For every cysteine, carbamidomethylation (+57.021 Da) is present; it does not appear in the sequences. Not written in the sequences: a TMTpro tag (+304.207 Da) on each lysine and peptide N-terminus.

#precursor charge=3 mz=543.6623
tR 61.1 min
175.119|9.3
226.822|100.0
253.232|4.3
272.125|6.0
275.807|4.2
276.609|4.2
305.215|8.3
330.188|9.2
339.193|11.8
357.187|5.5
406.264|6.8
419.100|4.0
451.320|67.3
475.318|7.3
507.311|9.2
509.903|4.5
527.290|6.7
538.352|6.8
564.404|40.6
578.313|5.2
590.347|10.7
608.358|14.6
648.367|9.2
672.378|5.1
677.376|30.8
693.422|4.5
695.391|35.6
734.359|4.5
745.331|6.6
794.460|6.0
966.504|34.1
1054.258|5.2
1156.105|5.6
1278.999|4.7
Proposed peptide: TTTSVGDVLK
Assignment confidence: almost certain, 99%
PTMs: only the fixed ones
Elemental formula: C59[13C]14H127N13[15N]4O23
Intensity explained: 54%
From protein: DUF3570 domain-containing protein (Bd0652, Q6MQ34)
Position in protein: 57-66
Precursor neutral mass: 1627.965 Da
Explained peaks:
- internal VGD, 272.125
- whole tag, 305.215
- b1, 406.264
- y1, 451.320
- b2, 507.311
- y2, 564.404
- b3-18, 590.347
- b3, 608.358
- b4-18, 677.376
- b4, 695.391
- b5, 794.460
- b7, 966.504

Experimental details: The sample was prepared from Bdellovibrio bacteriovorus HD100. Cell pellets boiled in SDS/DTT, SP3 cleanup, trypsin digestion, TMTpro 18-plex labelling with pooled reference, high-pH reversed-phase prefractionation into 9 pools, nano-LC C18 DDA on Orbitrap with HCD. The sample: strain: HD100 and K-12 MG1655; material: cell pellet; genotype: wild type; medium: Ca/HEPES buffer. Enzyme: trypsin. The mass spectrometer used for acquisition was Orbitrap Fusion Lumos.